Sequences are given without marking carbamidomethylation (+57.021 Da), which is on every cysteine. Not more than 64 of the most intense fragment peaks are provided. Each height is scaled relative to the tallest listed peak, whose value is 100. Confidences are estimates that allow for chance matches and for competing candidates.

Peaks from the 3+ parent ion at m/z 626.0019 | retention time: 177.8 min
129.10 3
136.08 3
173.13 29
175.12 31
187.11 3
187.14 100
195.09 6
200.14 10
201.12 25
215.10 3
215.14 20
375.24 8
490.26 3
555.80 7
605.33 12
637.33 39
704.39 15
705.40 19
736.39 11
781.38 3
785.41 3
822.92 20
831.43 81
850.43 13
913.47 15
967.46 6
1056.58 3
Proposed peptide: TIADRVEQLNVFDTVR, probability 99%
Modified residues: none
Share of listed intensity explained: 81%
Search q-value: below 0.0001
From protein: Diaminopimelate decarboxylase (lysA-I, Q88L58)
Position in protein: 26-41
Measured neutral mass: 1874.984 Da
Residues whose order the peaks leave open: T1-I2, A3-E7, T14-V15
Peaks accounted for:
187.14 → a2
831.43 → y14 2+
637.33 → y5
175.12 → y1
173.13 → int TV-CO
201.12 → int TV
215.14 → b2
822.92 → y14-NH3 2+
913.47 → b8
850.43 → y7
736.39 → y6
375.24 → y3
490.26 → y4
785.41 → b7

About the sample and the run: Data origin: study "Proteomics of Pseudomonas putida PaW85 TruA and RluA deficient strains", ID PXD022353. Sample source (organism): Pseudomonas putida KT2440. Sample details: strain: PaW85 (KT2440 isogenic); material: whole cells; genotype: rluA deletion; medium: M9 glucose + casamino acids; time: mid-log phase. The sample was digested using trypsin. Mass spectrometer used: LTQ Orbitrap XL.